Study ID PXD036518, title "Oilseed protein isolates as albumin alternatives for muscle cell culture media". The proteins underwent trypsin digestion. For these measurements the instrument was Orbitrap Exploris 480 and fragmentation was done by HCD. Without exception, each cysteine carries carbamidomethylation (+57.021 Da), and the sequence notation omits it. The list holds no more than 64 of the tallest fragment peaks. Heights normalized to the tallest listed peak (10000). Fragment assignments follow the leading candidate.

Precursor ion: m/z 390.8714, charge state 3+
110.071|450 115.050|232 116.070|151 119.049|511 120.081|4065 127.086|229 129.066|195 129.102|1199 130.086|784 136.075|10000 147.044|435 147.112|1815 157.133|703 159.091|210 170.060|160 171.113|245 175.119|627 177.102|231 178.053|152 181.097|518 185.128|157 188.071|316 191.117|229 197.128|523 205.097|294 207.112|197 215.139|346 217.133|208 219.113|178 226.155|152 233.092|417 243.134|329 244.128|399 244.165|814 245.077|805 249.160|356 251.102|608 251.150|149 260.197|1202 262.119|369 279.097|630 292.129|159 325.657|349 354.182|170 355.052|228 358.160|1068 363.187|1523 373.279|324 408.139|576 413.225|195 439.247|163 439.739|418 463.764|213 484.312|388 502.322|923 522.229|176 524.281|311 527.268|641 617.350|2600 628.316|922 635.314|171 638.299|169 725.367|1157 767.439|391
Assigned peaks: 175.119 y1 +R; 413.225 y3 +TH; 527.268 y4 +N; 628.316 y5 +T; 725.367 y6 +P; 363.187 y6²⁺; 115.050 b2 +GG; 262.119 b3 +F; 354.182 y6-H2O²⁺; 110.071 immonium H; 120.081 immonium F
Call: GGFALPTNTHR
Est. probability: 99%
Modifications: none; Precursor error: -1.5 ppm; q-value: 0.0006; Neutral mass: 1169.592 Da; Stretches of unproven order: A4-L5, T9-H10